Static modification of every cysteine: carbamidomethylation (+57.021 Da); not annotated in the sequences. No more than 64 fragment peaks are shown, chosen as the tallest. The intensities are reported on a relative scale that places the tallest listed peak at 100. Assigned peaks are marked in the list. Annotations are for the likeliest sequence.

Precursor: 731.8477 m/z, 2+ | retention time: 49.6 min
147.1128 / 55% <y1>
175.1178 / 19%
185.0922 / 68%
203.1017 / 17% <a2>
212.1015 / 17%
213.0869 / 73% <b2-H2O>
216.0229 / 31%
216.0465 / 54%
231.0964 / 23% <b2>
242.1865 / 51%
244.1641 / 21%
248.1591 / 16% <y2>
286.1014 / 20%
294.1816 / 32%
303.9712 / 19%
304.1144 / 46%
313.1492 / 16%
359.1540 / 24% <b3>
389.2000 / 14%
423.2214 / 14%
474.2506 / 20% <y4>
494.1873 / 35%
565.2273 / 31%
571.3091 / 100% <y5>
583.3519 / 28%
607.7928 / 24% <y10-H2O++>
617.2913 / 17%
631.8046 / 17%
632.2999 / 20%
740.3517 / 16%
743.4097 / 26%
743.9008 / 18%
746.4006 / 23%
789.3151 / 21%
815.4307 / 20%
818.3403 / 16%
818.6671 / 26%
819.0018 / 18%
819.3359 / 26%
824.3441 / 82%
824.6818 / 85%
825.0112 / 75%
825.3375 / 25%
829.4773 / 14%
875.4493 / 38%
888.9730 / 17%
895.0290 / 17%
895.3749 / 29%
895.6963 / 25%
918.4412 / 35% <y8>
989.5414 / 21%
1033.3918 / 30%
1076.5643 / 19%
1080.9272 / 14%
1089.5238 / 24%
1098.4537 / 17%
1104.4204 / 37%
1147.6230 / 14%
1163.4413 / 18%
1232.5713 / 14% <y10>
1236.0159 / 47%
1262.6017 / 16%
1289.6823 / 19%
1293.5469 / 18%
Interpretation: TEQWSM(ox)LPPETK
Estimated confidence: 99%
Modified residues: oxidation on M6
Calculated monoisotopic mass: 1461.6810 Da
Precursor mass error: -0.1 ppm
Bonds covered: 7 of 11
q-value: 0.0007
Order taken from the database: T1-E2, S5-L7, P9-E10
Probably co-isolated: TSDIFGSPVAAASPTAHPNKPK (3+), giving y2 = 244.1641 | b3 = 304.1144 | y5 = 583.3519 | y9 = 989.5414 | y11 = 1147.6230 | y13 = 1289.6823

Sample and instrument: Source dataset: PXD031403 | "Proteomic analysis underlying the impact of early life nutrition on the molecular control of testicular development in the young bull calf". The sample was obtained from Bos taurus. Recorded for this sample: material: testes parenchyma. The digesting enzyme was trypsin. Acquisition: HCD on Q Exactive.